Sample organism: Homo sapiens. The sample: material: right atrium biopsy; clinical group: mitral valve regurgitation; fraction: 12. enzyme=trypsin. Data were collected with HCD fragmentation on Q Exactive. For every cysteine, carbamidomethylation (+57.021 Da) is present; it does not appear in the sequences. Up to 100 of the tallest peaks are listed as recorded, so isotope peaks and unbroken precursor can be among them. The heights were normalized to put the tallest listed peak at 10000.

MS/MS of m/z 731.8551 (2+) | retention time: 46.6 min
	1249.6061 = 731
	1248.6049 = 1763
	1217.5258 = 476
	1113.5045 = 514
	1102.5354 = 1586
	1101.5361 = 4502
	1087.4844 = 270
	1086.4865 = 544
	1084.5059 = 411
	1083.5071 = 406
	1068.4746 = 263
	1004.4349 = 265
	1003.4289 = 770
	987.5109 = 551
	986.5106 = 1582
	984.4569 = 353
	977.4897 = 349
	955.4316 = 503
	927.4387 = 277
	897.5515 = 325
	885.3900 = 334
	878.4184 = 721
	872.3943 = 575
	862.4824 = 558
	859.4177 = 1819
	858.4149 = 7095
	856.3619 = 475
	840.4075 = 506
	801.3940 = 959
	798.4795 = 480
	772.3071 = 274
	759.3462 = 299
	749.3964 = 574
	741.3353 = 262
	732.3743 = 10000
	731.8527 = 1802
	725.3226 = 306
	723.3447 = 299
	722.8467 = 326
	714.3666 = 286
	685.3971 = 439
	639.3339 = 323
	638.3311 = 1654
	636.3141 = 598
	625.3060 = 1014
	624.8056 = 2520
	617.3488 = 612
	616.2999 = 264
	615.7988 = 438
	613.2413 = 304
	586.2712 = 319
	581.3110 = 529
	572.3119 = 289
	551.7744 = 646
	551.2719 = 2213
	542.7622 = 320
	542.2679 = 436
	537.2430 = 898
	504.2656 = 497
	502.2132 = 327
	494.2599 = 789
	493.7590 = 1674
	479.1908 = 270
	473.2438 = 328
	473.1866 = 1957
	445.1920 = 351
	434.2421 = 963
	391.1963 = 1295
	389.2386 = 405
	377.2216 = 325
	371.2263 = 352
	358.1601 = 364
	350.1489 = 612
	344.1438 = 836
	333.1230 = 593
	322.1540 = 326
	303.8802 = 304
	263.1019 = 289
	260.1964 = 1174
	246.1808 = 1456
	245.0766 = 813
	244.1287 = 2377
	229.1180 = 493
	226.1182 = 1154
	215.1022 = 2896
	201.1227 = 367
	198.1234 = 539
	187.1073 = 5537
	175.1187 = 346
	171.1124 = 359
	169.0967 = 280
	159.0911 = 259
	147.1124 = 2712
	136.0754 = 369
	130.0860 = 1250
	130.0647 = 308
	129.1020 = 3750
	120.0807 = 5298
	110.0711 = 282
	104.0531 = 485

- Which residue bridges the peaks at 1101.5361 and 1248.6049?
  For a gap of 147.0688, the match is phenylalanine (F), with residue mass 147.0684.

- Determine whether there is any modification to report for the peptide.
  Yes - deamidation on N4.

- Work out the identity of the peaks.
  {"147.1124": "y1 +K", "246.1808": "y2 +V", "377.2216": "y3 +M", "434.2421": "y4 +G", "581.3110": "y5 +F", "638.3311": "y6 +G", "801.3940": "y7 +Y", "858.4149": "y8 +G", "986.5106": "y9 +K", "493.7590": "y9^2", "1101.5361": "y10 +N[Deamidated]", "551.2719": "y10^2", "1248.6049": "y11 +F", "624.8056": "y11^2", "215.1022": "b2 +DV", "1086.4865": "b10", "1217.5258": "b11 +M", "129.1020": "y1-18", "130.0860": "y1-17", "1084.5059": "y10-17", "542.7622": "y10-17^2", "1068.4746": "b10-18", "187.1073": "a2", "722.8467": "parent-18^2", "731.8527": "parent^2", "244.1287": "internal N[Deamidated]K", "263.1019": "internal FN[Deamidated]", "391.1963": "internal FN[Deamidated]K", "104.0531": "M immonium", "120.0807": "F immonium", "136.0754": "Y immonium", "494.2599": "y9^2 iso1", "551.7744": "y10^2 iso1", "625.3060": "y11^2 iso1", "639.3339": "y6 iso1", "723.3447": "parent-18^2 iso1", "859.4177": "y8 iso1", "987.5109": "y9 iso1", "1087.4844": "b10 iso1", "1102.5354": "y10 iso1", "1249.6061": "y11 iso1"}

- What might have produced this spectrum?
  DVFN[Deamidated]KGYGFGMVK
Probability: 0.99